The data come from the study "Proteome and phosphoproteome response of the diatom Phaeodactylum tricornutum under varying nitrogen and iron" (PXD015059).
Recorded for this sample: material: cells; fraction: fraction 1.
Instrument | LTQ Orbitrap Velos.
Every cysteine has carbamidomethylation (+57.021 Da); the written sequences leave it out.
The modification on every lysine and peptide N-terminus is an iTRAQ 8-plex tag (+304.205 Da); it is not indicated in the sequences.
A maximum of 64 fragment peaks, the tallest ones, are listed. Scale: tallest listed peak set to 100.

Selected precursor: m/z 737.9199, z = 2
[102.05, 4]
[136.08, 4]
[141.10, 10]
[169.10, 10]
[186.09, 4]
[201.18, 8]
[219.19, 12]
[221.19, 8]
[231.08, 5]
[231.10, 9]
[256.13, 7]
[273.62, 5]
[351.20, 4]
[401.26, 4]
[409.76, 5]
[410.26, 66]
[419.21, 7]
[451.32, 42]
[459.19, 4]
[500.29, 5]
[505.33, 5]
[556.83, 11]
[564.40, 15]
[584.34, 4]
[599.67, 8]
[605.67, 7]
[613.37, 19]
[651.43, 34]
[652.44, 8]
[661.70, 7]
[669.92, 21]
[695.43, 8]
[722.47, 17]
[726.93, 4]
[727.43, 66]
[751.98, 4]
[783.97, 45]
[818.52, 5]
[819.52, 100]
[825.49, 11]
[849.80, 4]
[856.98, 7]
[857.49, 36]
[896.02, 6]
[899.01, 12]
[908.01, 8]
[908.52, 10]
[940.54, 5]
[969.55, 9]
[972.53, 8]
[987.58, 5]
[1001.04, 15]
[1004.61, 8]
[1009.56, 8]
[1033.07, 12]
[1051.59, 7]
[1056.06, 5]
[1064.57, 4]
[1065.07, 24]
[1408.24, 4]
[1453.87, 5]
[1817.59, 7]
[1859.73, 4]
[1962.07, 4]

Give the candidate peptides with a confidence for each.
1. T(ph)LGPASLK, probability 0.99

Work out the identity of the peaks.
[(256.13, "internal-PAS"), (401.26, "y5-H2O^2"), (410.26, "y5^2"), (451.32, "y1"), (564.40, "y2"), (651.43, "y3"), (652.44, "y3 M+1"), (722.47, "y4"), (819.52, "y5")]